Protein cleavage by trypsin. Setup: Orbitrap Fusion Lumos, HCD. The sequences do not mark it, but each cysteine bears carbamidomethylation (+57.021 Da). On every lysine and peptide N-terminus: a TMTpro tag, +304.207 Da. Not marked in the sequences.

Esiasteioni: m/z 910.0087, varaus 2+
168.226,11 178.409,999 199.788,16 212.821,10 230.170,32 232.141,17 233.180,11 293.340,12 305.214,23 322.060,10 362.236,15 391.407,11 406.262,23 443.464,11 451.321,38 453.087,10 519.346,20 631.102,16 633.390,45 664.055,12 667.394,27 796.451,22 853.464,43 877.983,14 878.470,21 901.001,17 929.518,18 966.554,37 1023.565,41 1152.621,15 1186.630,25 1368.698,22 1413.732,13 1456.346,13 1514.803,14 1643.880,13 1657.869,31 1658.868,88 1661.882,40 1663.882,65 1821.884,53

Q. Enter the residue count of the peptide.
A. 11 residues in total.

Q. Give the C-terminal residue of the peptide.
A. That is lysine (K).

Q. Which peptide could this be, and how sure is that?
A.
* TLNYGLGESEK, probability 0.99

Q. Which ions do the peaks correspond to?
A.
cleaved tag: 305.214
b1: 406.262
y1: 451.321
b2: 519.346
b3: 633.390
y3: 667.394
b4: 796.451
b5: 853.464
precursor-H2O++: 901.001
b6: 966.554
b7: 1023.565
b8: 1152.621
y8: 1186.630
b10: 1368.698

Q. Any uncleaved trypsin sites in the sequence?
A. The peptide contains none.